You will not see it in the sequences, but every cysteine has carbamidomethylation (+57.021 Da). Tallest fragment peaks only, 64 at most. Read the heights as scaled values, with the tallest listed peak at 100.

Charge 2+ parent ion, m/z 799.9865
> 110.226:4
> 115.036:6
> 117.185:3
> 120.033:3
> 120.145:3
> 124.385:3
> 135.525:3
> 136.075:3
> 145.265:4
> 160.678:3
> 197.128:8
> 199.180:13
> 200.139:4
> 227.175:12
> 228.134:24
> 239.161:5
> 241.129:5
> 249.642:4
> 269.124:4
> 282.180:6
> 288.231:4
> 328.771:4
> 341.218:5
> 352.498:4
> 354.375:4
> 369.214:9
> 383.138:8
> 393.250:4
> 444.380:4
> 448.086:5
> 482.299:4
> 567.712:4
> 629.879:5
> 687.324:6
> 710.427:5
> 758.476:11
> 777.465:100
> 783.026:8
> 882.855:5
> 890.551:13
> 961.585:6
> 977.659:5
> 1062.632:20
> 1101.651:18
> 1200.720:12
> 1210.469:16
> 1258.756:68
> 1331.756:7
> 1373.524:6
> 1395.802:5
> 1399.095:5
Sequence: INLPVTALPPLWVR(+10.01) - probable, 90%
Formula: C71[13C]6H125N15[15N]4O17; Monoisotopic mass: 1597.9584 Da; Precursor mass error: +0.1 ppm; Share of listed intensity explained: 54%; Cleavages seen: 6 of 13; Protein: Protein zwilch homolog (ZWILCH, Q9H900); Location: 126-139; Measured neutral mass: 1597.958 Da
Annotation: 777.465 [y6]; 890.551 [y7]; 961.585 [y8]; 1062.632 [y9]; 1258.756 [y11]; 629.879 [y11^2+]; 228.134 [b2]; 341.218 [b3]; 200.139 [a2]; 197.128 [int PV]; 282.180 [int ALP]; 369.214 [int PVTA]; 482.299 [int PVTAL]

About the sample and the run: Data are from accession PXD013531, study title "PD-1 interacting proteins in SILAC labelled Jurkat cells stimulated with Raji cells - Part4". Species: Homo sapiens. Experimental condition: strain: Jurkat T cells with heavy-labelled Raji B cells; material: PD-1-OST affinity-purified complexes from cell lysate; extract: Strep-Tactin affinity purification. Proteins were digested with trypsin. The instrument in this experiment was Orbitrap Fusion Lumos. Fragment m/z values are singly charged equivalents where a charge could be assigned, and as recorded otherwise.